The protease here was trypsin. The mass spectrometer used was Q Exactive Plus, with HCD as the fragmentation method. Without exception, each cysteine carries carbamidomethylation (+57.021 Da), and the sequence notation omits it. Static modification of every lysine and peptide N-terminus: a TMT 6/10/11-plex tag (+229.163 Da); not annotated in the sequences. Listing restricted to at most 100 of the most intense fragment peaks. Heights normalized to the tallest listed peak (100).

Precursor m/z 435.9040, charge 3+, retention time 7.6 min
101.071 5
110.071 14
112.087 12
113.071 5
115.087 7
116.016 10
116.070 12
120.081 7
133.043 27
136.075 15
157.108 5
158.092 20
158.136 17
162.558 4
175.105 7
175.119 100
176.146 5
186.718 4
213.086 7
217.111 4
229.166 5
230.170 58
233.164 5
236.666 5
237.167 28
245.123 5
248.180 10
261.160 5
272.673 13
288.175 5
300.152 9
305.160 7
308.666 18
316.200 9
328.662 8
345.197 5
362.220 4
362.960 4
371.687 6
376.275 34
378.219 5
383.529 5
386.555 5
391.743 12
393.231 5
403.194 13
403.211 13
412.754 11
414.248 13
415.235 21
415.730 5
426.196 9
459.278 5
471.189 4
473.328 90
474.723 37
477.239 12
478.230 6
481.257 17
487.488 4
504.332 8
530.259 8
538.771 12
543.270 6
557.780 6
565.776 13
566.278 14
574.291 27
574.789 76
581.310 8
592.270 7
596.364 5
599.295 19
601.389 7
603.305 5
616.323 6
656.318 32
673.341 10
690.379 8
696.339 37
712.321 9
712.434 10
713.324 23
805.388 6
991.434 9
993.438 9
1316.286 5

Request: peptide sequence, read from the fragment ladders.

Precursor neutral mass is 1304.690 Da (m/z 435.9040, charge state 3+).

The y series goes from the C-terminus, and its starting value is water plus a proton (19.018):
y1 376.275: +357.257 = K(+229.16)
y2 473.328: +97.053 = P
y4 690.379: +217.051 = a gap that could be C(+57.02) + G
The whole peptide (MH+) lies 615.32 above the last y ion, matching an open gap

From the N-terminus, the b series, with one proton (1.007) as its origin:
b1 345.197: +344.190 = D with the terminal +229.16
b3 616.323: +271.126 = a gap that could be D + R
b4 673.341: +57.018 = G
Taking water and the last b ion from MH+ leaves 614.35 = an open gap

The complement of y 473.328 lies 160.04 from b 673.341: C(+57.02)

Putting the steps together: D[271.126]GCPK. This is not a full sequence.

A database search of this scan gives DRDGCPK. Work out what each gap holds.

The gap of 271.126 is RD, calculated 271.128.
The whole peptide comes to 1304.691 Da, against 1304.690 measured.

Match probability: 99%
Peak annotations:
376.275 → y1 +K
473.328 → y2 +P
237.167 → y2²⁺
690.379 → y4 +GC
403.211 → y5²⁺ +D
481.257 → y6²⁺ +R
345.197 → b1 +D
616.323 → b3 +RD
308.666 → b3²⁺
673.341 → b4 +G
599.295 → b3-NH3
300.152 → b3-NH3²⁺
656.318 → b4-NH3
328.662 → b4-NH3²⁺
112.087 → imm(R-NH3)
133.043 → imm(C(cam))
230.170 → tag ion